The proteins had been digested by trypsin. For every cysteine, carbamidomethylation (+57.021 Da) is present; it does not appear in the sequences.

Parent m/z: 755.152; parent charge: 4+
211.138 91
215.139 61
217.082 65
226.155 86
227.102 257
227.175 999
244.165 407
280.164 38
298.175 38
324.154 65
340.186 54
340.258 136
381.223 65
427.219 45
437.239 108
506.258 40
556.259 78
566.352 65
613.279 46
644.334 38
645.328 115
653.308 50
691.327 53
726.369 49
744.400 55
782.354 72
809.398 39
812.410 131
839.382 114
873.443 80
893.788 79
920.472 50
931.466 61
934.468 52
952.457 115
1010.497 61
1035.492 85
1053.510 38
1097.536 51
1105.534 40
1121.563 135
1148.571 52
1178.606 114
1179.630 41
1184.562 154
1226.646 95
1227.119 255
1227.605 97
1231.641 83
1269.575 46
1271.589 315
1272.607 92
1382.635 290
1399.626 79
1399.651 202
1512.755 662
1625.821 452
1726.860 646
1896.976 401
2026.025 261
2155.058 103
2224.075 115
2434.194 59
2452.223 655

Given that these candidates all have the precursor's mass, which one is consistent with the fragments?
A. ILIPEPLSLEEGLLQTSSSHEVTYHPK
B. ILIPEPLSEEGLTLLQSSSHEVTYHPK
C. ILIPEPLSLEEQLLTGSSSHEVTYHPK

It is B, ILIPEPLSEEGLTLLQSSSHEVTYHPK.

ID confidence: confident, 99%
Labelled peaks:
* 215.139 = LT internal
* 217.082 = SE internal
* 226.155 = y2-H2O
* 227.102 = PE internal
* 227.175 = b2
* 244.165 = y2
* 280.164 = PLS-H2O internal
* 298.175 = PLS internal
* 324.154 = PEP internal
* 340.186 = IPE internal
* 340.258 = b3
* 381.223 = y3
* 427.219 = EPLS internal
* 437.239 = IPEP internal
* 556.259 = PLSEE internal
* 566.352 = b5
* 613.279 = PLSEEG internal
* 645.328 = y5
* 653.308 = PEPLSE internal
* 691.327 = y12-H2O^2
* 744.400 = y6
* 873.443 = y7
* 920.472 = y16^2
* 1010.497 = y8
* 1097.536 = y9
* 1121.563 = y20^2
* 1178.606 = b22-NH3^2
* 1184.562 = y10
* 1271.589 = y11
* 1382.635 = y12-NH3
* 1399.651 = y12
* 1512.755 = y13
* 1625.821 = y14
* 1726.860 = y15
* 1896.976 = y17
* 2026.025 = y18
* 2155.058 = y19
* 2224.075 = y20-H2O
* 2434.194 = y22-H2O
* 2452.223 = y22